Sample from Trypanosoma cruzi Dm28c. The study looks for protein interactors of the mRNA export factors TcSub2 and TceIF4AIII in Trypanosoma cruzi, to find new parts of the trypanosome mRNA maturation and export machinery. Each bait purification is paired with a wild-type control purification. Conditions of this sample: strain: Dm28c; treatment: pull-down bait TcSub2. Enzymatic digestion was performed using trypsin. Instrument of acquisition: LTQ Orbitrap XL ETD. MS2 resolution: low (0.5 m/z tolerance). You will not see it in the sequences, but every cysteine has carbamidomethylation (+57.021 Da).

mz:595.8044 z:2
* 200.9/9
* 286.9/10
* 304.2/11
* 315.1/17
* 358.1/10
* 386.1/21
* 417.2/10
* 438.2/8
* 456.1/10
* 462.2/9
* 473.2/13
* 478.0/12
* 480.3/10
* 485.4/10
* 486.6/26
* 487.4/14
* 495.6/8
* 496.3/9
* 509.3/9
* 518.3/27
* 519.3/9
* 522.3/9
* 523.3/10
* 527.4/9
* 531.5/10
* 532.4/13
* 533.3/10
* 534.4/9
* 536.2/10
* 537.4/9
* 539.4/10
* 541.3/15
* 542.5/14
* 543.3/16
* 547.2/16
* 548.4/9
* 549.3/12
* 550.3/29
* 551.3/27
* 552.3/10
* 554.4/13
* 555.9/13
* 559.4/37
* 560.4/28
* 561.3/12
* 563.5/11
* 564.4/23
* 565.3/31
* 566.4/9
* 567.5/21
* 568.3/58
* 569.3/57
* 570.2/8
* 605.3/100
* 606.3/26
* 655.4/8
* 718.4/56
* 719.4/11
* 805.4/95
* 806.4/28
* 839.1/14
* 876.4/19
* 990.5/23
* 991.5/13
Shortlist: {"AENASLSTLER": "firm"}
Modifications: none | Molecular formula: C48H83N15O20 | Calculated mass: 1189.5939 Da | Explained intensity: 47% | Bond coverage: 8 of 10 | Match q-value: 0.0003 | Taxon: Trypanosoma cruzi | Precursor neutral mass: 1189.594 Da
Peak labels:
* 200.9/9 <b2>
* 286.9/10 <none>
* 304.2/11 <y2>
* 315.1/17 <b3>
* 358.1/10 <a4>
* 386.1/21 <b4>
* 417.2/10 <y3>
* 438.2/8 <none>
* 456.1/10 <b5-NH3>
* 462.2/9 <none>
* 473.2/13 <b5>
* 478.0/12 <none>
* 480.3/10 <none>
* 485.4/10 <none>
* 486.6/26 <none>
* 487.4/14 <none>
* 495.6/8 <y9(2+)>
* 496.3/9 <none>
* 509.3/9 <none>
* 518.3/27 <y4>
* 519.3/9 <y4 M+1>
* 522.3/9 <none>
* 523.3/10 <none>
* 527.4/9 <none>
* 531.5/10 <none>
* 532.4/13 <none>
* 533.3/10 <none>
* 534.4/9 <none>
* 536.2/10 <none>
* 537.4/9 <none>
* 539.4/10 <none>
* 541.3/15 <none>
* 542.5/14 <none>
* 543.3/16 <none>
* 547.2/16 <none>
* 548.4/9 <none>
* 549.3/12 <none>
* 550.3/29 <none>
* 551.3/27 <none>
* 552.3/10 <none>
* 554.4/13 <none>
* 555.9/13 <none>
* 559.4/37 <none>
* 560.4/28 <none>
* 561.3/12 <none>
* 563.5/11 <none>
* 564.4/23 <none>
* 565.3/31 <none>
* 566.4/9 <none>
* 567.5/21 <none>
* 568.3/58 <b6-H2O>
* 569.3/57 <none>
* 570.2/8 <none>
* 605.3/100 <y5>
* 606.3/26 <y5 M+1>
* 655.4/8 <none>
* 718.4/56 <y6>
* 719.4/11 <y6 M+1>
* 805.4/95 <y7>
* 806.4/28 <y7 M+1>
* 839.1/14 <none>
* 876.4/19 <y8>
* 990.5/23 <y9>
* 991.5/13 <y9 M+1>